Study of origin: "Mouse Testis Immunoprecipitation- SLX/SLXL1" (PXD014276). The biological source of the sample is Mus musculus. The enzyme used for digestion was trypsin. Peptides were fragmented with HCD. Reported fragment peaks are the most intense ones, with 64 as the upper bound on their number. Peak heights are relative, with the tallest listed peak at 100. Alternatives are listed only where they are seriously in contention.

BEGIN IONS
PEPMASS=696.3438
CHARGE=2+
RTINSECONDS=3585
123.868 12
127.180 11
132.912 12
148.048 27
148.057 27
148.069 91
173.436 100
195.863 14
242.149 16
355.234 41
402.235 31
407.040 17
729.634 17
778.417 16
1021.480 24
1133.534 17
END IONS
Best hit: AGIENENYVGPTK [very likely, 90%]
Modifications: none | Explained intensity: 18% | Bond coverage: 4 of 12 | Protein: Axonemal dynein light chain domain-containing protein 1 (Axdnd1, Q3UZ57) | Neutral mass: 1390.673 Da | Residues the ladder does not order: A1-I3, N5-E6, N7-V9, G10-K13
Labelled peaks: 242.149 is b3; 402.235 is y4; 778.417 is y7; 1021.480 is y9